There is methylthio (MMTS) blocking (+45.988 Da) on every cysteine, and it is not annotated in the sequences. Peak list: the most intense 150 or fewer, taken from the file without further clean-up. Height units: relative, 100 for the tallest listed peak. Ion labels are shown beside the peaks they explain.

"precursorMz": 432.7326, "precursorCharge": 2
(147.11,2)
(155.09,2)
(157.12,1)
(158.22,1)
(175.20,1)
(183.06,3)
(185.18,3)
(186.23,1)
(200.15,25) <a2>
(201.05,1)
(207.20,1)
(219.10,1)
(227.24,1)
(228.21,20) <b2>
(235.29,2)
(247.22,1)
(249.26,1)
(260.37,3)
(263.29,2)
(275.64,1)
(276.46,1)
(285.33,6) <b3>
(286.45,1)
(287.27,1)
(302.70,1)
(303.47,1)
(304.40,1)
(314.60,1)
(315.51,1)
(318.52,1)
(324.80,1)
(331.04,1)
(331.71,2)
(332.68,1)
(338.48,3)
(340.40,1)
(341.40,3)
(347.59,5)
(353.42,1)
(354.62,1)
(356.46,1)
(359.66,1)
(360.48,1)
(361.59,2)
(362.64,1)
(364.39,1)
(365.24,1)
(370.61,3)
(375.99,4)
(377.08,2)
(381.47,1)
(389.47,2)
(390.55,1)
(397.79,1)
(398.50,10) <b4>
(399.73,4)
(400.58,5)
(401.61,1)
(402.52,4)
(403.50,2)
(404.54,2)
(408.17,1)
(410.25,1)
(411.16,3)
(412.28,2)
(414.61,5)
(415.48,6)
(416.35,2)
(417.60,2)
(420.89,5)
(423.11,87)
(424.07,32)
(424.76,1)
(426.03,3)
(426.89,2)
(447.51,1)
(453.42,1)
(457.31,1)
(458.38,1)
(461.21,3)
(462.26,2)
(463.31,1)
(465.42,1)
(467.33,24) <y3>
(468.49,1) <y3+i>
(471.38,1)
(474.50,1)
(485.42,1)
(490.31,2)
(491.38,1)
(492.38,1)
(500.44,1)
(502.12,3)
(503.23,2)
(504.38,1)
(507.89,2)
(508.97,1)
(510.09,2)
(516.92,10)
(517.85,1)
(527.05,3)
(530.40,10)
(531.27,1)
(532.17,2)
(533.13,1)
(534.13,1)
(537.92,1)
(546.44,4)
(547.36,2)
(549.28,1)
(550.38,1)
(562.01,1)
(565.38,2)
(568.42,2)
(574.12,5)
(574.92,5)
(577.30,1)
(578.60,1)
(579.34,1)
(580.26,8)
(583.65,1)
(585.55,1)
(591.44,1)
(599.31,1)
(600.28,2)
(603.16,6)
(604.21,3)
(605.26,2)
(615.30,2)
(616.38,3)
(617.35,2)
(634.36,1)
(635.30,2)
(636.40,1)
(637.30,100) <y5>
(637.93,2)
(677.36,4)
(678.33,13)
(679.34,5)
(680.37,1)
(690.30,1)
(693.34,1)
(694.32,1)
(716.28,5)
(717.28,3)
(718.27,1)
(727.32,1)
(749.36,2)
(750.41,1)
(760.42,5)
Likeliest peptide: NLGIEYR
Conf.: 95%
Not ruled out: none close
Mods: none
Molecular formula: C38H61N11O12
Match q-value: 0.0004
Protein: Cytochrome c oxidase assembly factor 7 (BEMITA_LOCUS4502, A0A9P0F284)
Protein positions: 19-25
Organism: Bemisia tabaci

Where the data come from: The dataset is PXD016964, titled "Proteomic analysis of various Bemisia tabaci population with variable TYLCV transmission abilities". The sample was prepared from Bemisia tabaci. Adults ground in liquid nitrogen, TCA-acetone precipitation, urea solubilisation, DTT reduction, MMTS blocking, trypsin digestion, SPE desalting; nanoLC C18 on LTQ Orbitrap Velos, top-10 DDA, triplicate injections with blanks. The sample: material: whole adult insects; medium: cotton seedlings. Protease used: trypsin. Spectrometer: LTQ Orbitrap Velos. Expect fragment mass errors of up to 0.5 m/z.